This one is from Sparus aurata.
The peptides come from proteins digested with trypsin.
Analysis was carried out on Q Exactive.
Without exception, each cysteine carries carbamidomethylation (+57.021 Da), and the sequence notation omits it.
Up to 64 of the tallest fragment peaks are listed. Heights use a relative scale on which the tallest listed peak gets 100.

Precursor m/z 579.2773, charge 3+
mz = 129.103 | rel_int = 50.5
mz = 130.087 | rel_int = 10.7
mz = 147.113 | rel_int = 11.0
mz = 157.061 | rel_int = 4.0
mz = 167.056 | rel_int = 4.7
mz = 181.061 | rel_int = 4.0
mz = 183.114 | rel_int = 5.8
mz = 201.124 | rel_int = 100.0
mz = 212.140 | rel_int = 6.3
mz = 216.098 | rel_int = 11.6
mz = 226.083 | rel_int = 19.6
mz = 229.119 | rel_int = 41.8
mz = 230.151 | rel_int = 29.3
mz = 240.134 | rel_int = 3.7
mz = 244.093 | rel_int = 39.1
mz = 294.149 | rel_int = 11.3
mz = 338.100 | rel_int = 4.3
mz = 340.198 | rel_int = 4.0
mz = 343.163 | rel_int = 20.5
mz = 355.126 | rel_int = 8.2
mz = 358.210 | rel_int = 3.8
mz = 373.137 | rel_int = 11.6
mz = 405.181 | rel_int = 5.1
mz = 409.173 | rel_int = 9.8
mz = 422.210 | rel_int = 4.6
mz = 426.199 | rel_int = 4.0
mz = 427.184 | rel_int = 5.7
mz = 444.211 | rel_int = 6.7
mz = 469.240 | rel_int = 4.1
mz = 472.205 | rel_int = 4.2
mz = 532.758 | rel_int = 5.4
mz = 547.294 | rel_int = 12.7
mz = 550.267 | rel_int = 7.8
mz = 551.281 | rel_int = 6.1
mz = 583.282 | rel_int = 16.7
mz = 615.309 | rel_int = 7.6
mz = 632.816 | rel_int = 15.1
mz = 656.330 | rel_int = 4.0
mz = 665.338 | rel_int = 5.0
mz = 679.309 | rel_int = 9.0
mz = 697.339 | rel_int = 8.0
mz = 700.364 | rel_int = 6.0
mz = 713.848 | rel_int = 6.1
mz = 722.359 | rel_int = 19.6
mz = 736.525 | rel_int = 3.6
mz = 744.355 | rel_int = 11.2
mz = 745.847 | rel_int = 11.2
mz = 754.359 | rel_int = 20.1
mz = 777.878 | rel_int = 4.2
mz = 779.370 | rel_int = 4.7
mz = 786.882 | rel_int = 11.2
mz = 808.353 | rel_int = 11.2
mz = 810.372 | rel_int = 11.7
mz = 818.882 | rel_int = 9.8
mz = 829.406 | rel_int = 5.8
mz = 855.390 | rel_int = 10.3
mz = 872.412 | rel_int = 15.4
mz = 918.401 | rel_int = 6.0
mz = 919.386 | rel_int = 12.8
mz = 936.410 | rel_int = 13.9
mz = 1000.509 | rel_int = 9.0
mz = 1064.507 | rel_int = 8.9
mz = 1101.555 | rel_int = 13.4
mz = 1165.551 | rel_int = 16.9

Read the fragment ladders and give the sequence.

Precursor: m/z 579.2773; charge: 3+; neutral mass: 1734.810 Da.

y series, C-terminal end first, starting from the mass of water plus a proton (19.018):
y1 147.113: +128.095 = K
y2 294.149: +147.036 = M(+15.99)
y3 422.210: +128.061 = Q
y4 550.267: +128.057 = Q
y5 679.309: +129.042 = E
y6 808.353: +129.044 = E
y7 936.410: +128.057 = Q
y8 1064.507: +128.097 = K
y9 1165.551: +101.044 = T
Subtracting the last y ion from MH+: 570.27 = a gap that this step does not resolve

b series from the N-terminal end, starting value H+ (1.007):
b2 229.119: +228.112 = a mass that would fit D + L/I, or E + V, or M + P
b3 343.163: +114.044 = N
b4 472.205: +129.042 = E

Given the precursor mass, the b ion at 472.205 and the y ion at 1165.551 break bonds that are 99.07 apart: V

Putting the steps together: <228.112>NEVTKQEEQQM(ox)K. This is not a full sequence.

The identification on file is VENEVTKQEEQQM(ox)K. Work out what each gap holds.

Gap 228.112 -> VE (228.111)
Its calculated mass is 1734.809 Da, and the precursor gives 1734.810.

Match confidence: 0.99
Ions assigned: 201.12 is a(2), 129.10 is y(1)-H2O, 229.12 is b(2), 244.09 is int. EN, 230.15 is y(2)-CH4SO, 343.16 is b(3), 754.36 is y(12)^2+, 722.36 is y(12)-CH4SO^2+, 226.08 is int. EN-H2O, 1165.55 is y(9), 583.28 is y(9)^2+, 872.41 is y(7)-CH4SO, 632.82 is y(10)^2+, 936.41 is y(7), 1101.56 is y(9)-CH4SO, 919.39 is y(7)-NH3, 810.37 is y(13)-NH3^2+, 373.14 is int. ENE, 216.10 is int. EN-CO, 294.15 is y(2), 745.85 is y(12)-NH3^2+, 786.88 is y(13)-CH4SO^2+, 744.36 is y(6)-CH4SO, 808.35 is y(6), 147.11 is y(1), 130.09 is y(1)-NH3, 818.88 is y(13)^2+, 679.31 is y(5), 1000.51 is y(8)-CH4SO, 1064.51 is y(8), 355.13 is int. ENE-H2O, 697.34 is y(11)^2+, 550.27 is y(4), 615.31 is y(5)-CH4SO, 444.21 is a(4), 551.28 is y(9)-CH4SO^2+, 918.40 is y(7)-H2O, 532.76 is y(8)^2+, 405.18 is y(3)-NH3, 665.34 is y(11)-CH4SO^2+, 422.21 is y(3), 472.21 is b(4), 358.21 is y(3)-CH4SO